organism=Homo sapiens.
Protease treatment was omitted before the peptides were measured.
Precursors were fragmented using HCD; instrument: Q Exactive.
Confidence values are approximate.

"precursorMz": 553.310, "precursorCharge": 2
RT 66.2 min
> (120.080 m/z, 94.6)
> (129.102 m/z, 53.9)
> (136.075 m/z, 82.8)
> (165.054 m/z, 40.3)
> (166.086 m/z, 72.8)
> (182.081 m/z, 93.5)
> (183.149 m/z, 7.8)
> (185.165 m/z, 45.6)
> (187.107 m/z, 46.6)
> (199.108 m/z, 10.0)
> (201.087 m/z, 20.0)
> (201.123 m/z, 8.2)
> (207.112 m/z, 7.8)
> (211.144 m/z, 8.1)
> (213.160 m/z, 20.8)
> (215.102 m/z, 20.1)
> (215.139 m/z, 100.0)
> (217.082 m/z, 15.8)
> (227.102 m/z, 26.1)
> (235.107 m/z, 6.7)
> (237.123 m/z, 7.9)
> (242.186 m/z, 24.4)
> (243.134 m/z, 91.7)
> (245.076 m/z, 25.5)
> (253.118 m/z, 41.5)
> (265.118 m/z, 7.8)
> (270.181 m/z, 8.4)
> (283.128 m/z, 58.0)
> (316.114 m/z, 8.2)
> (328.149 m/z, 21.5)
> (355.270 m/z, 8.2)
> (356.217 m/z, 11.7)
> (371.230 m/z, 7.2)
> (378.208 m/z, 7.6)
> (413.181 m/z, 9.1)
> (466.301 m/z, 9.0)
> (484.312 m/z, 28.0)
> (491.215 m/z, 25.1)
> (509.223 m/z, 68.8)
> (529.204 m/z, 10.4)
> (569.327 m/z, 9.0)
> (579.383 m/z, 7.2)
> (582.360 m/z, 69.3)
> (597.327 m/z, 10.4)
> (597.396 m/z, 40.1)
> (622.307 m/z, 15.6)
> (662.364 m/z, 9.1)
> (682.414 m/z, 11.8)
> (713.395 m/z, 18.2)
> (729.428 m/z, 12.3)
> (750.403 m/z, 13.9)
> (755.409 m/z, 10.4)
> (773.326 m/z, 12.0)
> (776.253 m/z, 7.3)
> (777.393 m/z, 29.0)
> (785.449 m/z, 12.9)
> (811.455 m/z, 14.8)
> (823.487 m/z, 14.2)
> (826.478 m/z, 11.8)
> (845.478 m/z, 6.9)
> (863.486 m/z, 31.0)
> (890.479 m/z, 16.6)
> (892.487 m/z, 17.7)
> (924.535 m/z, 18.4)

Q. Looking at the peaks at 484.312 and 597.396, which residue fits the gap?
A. The gap is 113.084, which matches leucine or isoleucine (L/I), residue mass 113.084.

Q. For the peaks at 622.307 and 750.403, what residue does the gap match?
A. Here the gap is 128.096, a match for lysine (K) with its residue mass of 128.095.

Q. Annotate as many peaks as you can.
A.
136.075 Imm-Y
182.081 y1
183.149 IP-CO internal
199.108 PE-CO internal
211.144 IP internal
215.139 a2
227.102 PE internal
242.186 IK internal
243.134 b2
265.118 y2-H2O
283.128 y2
328.149 PET internal
355.270 IKI internal
356.217 b3
371.230 EIK internal
466.301 b4-H2O
484.312 b4
491.215 y4-H2O
509.223 y4
579.383 b5-H2O
597.396 b5
622.307 y5
750.403 y6
823.487 b7
845.478 y7-H2O
863.486 y7
924.535 b8

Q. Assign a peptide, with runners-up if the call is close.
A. LEIKIPETY
Match probability: 0.99

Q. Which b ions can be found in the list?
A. b2, b3, b4, b5, b7 and b8.

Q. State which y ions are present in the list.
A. y1, y2, y4, y5, y6 and y7.

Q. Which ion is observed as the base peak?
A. m/z 215.139 is identified as a2, representing the first 2 residues (LE), charge 1+, minus CO.